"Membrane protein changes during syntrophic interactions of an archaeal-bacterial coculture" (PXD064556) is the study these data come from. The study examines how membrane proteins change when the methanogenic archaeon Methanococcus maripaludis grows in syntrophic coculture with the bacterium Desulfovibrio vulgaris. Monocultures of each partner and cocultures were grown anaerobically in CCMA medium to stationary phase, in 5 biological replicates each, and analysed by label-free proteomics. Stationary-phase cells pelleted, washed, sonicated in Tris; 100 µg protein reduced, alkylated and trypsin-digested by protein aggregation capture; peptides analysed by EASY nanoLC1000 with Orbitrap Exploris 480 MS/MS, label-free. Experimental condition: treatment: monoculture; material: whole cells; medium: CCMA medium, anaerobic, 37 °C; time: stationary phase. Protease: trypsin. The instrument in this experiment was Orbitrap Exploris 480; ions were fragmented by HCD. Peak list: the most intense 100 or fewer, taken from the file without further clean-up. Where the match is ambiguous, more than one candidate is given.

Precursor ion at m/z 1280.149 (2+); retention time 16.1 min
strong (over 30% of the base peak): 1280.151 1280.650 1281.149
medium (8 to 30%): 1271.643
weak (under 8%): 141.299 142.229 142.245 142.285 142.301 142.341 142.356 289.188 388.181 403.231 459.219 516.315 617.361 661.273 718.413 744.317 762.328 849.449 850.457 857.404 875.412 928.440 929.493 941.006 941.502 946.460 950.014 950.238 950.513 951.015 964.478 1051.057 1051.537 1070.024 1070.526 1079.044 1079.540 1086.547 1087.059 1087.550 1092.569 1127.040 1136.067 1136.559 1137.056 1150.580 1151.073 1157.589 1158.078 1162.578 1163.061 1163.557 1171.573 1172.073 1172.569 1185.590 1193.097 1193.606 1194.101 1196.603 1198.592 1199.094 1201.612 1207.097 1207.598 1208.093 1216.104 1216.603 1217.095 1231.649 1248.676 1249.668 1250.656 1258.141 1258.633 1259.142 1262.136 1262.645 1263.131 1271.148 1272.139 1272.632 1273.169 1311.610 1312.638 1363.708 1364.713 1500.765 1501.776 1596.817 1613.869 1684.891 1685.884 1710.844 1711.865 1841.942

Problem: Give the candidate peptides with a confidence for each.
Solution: ASTQASDTIALHDRKDMTTLNAAK
Confidence: confident, 99%
Close rivals: none found

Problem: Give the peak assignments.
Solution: 289.188 [y(3)], 388.181 [b(4)], 403.231 [y(4)], 459.219 [b(5)], 516.315 [y(5)], 617.361 [y(6)], 661.273 [b(7)], 718.413 [y(7)], 744.317 [b(8)-H2O], 762.328 [b(8)], 849.449 [y(8)], 850.457 [y(8) M+1], 857.404 [b(9)-H2O], 875.412 [b(9)], 928.440 [b(10)-H2O], 941.006 [y(17)-H2O²⁺], 941.502 [y(17)-NH3²⁺], 946.460 [b(10)], 950.014 [y(17)²⁺], 950.513 [y(17)²⁺ M+1], 951.015 [y(17)²⁺ M+2], 964.478 [y(9)], 1051.057 [y(19)²⁺], 1070.024 [b(20)-H2O²⁺], 1070.526 [b(20)-NH3²⁺], 1079.044 [b(20)²⁺], 1079.540 [b(20)²⁺ M+1], 1086.547 [y(20)²⁺], 1092.569 [y(10)], 1127.040 [b(21)-H2O²⁺], 1136.067 [b(21)²⁺], 1136.559 [b(21)²⁺ M+1], 1137.056 [b(21)²⁺ M+2], 1150.580 [y(21)²⁺], 1151.073 [y(21)²⁺ M+1], 1162.578 [b(22)-H2O²⁺], 1163.061 [b(22)-NH3²⁺], 1163.557 [b(22)-NH3²⁺ M+1], 1171.573 [b(22)²⁺], 1172.073 [b(22)²⁺ M+1], 1172.569 [b(22)²⁺ M+2], 1196.603 [b(12)], 1198.592 [b(23)-NH3²⁺], 1199.094 [b(23)-NH3²⁺ M+1], 1207.097 [b(23)²⁺], 1207.598 [b(23)²⁺ M+1], 1208.093 [b(23)²⁺ M+2], 1231.649 [y(11)-NH3], 1248.676 [y(11)], 1271.148 [prec-H2O²⁺], 1271.643 [prec-NH3²⁺], 1272.139 [prec-NH3²⁺ M+1], 1272.632 [prec-NH3²⁺ M+2], 1280.151 [prec²⁺], 1280.650 [prec²⁺ M+1], 1281.149 [prec²⁺ M+2], 1311.610 [b(13)], 1363.708 [y(12)], 1364.713 [y(12) M+1], 1500.765 [y(13)], 1501.776 [y(13) M+1], 1596.817 [y(14)-NH3], 1613.869 [y(14)], 1684.891 [y(15)], 1685.884 [y(15) M+1], 1710.844 [b(16)]

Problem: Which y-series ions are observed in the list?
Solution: y3, y4, y5, y6, y7, y8, y9, y10, y11, y12, y13, y14, y15, y17, y19, y20 and y21.